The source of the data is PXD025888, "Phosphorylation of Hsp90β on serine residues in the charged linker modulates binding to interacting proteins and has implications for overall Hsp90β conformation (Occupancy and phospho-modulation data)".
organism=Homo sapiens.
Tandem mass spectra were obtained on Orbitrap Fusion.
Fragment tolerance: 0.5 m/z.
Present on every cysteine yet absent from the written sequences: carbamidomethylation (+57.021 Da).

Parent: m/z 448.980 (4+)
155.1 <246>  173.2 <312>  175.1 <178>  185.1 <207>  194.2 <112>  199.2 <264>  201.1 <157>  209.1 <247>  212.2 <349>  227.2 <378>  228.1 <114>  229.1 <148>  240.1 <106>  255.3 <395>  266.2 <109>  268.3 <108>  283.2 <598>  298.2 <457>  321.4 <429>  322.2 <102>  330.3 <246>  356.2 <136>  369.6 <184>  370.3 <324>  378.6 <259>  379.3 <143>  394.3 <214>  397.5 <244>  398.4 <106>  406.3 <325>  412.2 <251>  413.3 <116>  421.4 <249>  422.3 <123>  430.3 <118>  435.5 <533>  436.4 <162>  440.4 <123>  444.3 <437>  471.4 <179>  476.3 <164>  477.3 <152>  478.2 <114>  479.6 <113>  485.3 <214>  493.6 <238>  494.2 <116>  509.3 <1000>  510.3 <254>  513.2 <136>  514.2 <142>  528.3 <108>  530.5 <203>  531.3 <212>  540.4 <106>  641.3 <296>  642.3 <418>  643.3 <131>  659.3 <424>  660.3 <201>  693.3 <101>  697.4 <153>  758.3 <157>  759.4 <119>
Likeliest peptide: QQHHQPMVQGIPEAGK[Label:13C(6)15N(2)]
Estimated confidence: 0.99
Competing matches: n/a
Modified residues: a heavy SILAC label on K16
Calculated mass: 1791.8930 Da
Explained intensity: 39%
Backbone bonds with an ion: 8 of 15
Source protein: Protein unc-13 homolog D (UNC13D, Q70J99)
Position in protein: 474-489
Protein's organism: Homo sapiens
What each peak is: y5 509.3 | y3 283.2 | b7^2+ 444.3 | b5 659.3 | y5^2+ 255.3 | y2 212.2 | b5-H2O 641.3 | y5 iso1 510.3 | y4 412.2 | b5^2+ 330.3 | y1 155.1 | b3 or y4-H2O 394.3 | b4 531.3 | b5 iso1 660.3 | a2 229.1 | b4-NH3 514.2 | b4-H2O or y14^3+ 513.2 | y3-NH3 or b4^2+ 266.2 | b2-NH3 240.1